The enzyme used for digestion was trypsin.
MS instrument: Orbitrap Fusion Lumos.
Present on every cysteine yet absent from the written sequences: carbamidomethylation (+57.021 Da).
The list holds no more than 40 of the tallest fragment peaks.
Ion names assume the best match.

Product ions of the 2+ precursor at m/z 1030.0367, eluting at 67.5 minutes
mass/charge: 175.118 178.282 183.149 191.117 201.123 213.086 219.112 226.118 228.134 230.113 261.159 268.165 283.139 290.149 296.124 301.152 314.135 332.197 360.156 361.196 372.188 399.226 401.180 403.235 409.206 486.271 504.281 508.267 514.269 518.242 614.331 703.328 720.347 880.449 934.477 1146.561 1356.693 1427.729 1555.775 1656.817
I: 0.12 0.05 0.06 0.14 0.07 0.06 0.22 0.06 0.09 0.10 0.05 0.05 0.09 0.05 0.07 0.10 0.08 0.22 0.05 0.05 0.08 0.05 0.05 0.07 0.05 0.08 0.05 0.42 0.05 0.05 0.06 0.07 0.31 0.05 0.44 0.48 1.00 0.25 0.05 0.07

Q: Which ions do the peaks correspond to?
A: 175.118 [y1], 191.117 [a2], 213.086 [int. PD], 219.112 [b2], 230.113 [int. TQ], 261.159 [int. FI], 283.139 [int. ATQ-18], 296.124 [int. PDT-18], 301.152 [int. ATQ], 314.135 [int. PDT], 332.197 [b3], 360.156 [int. PDF], 361.196 [y2], 372.188 [int. ATQA], 403.235 [b4], 486.271 [b5-18], 504.281 [b5], 508.267 [y3], 614.331 [b6-18], 703.328 [y5-17], 720.347 [y5], 934.477 [y7], 1146.561 [y9], 1356.693 [y11], 1427.729 [y12], 1555.775 [y13], 1656.817 [y14]

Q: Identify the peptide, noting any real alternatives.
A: AFIATQAPIPDTIPDFWR
Assignment confidence: confident